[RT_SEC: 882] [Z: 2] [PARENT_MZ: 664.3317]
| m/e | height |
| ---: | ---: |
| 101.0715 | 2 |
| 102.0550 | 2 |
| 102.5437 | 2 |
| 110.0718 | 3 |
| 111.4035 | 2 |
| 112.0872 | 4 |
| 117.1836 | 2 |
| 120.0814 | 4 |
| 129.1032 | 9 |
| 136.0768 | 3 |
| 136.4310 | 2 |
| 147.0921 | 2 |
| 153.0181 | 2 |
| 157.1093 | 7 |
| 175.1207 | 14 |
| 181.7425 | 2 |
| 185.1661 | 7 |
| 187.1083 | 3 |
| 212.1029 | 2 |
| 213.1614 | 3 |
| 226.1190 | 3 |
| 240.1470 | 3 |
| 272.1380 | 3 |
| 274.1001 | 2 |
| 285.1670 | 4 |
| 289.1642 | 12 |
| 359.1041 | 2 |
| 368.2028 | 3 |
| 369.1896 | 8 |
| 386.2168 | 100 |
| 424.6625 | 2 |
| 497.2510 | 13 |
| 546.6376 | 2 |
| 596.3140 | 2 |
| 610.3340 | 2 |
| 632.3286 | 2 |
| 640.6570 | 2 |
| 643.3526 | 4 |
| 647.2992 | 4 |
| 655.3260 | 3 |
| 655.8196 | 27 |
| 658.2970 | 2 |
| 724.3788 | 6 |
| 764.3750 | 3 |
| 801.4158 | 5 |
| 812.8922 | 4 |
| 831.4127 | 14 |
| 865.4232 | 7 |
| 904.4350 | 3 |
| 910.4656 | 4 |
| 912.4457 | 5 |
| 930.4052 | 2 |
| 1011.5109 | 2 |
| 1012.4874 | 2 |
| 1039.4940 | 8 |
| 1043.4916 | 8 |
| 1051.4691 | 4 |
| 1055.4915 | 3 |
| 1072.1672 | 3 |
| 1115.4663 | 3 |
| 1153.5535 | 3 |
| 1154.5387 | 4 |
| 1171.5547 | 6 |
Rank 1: RQPDLNWENR (0.99)
Mods: none; Calculated monoisotopic mass: 1326.6429 Da; Precursor error: +4.5 ppm; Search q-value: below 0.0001; Organism: Acididesulfobacillus acetoxydans; Neutral mass: 1326.649 Da; Order not shown by the fragments: P3-D4
Interpreted peaks: precursor-NH3++ 655.8196 | y1 175.1207 | y6 831.4127 | b4 497.2510 | y2 289.1642 | b8 1039.4940 | y8 1043.4916 | y1-H2O 157.1093 | y9 1171.5547 | b6 724.3788 | y9-NH3 1154.5387 | b2 285.1670 | b7 910.4656 | R-NH3 immonium 112.0872 | b9 1153.5535 | y2-NH3 272.1380 | precursor-H2O++ 655.3260 | a8 1011.5109 | b5 610.3340 | Q immonium 101.0715 | E immonium 102.0550

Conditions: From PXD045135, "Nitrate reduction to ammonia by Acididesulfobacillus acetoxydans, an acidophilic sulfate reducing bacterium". The sample was prepared from Acididesulfobacillus acetoxydans. The protease here was trypsin. The instrument was Orbitrap Exploris 480, and the fragmentation method was HCD.